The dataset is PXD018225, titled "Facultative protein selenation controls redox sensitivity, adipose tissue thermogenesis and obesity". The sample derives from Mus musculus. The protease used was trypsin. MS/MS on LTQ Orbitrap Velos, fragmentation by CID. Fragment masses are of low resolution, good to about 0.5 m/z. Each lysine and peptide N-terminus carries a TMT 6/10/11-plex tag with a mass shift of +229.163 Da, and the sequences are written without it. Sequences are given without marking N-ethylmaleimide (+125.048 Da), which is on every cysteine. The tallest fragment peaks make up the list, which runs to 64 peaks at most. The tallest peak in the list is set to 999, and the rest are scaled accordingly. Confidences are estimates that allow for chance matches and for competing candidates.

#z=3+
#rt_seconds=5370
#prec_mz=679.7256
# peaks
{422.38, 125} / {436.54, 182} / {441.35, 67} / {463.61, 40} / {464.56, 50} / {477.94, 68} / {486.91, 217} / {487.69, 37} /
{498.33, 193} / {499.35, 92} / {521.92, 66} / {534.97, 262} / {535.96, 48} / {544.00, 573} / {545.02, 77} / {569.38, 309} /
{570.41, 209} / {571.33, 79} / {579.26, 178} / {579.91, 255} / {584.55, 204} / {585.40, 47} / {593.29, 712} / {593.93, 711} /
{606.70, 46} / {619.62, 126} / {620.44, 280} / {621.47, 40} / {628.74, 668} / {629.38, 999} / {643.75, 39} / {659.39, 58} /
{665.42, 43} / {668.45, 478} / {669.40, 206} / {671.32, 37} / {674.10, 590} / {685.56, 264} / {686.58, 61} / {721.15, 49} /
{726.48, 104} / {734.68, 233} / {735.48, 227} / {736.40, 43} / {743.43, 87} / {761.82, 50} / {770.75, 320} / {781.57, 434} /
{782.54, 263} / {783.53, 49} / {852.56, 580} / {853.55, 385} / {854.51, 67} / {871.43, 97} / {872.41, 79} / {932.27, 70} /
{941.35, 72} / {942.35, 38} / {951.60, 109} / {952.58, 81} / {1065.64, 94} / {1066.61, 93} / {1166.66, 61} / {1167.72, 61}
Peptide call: CYLHTNVALVAPLLR
Probability correct: 99%
Molecular formula: C91[13C]4H154N23[15N]O23S
Monoisotopic mass: 2036.1444 Da
Precursor mass error: +5.2 ppm
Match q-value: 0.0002
Neutral mass: 2036.155 Da
Order taken from the database: C1-H4, P12-L14
Peak identities: y4 (498.33) | y5 (569.38) | y6 (668.45) | y7 (781.57) | y8 (852.56) | y9 (951.60) | y10 (1065.64) | y11 (1166.66) | b4 (871.43) | b4(2+) (436.54) | b5(2+) (486.91) | b6(2+) (544.00) | b8(2+) (628.74) | b9(2+) (685.56) | b11(2+) (770.75) | b14(2+) (932.27) | a2 or b7(2+) (593.29) | prec-H2O(3+) (674.10) | y6 isotope (669.40) | y7 isotope (782.54) | y8 isotope (853.55) | y9 isotope (952.58)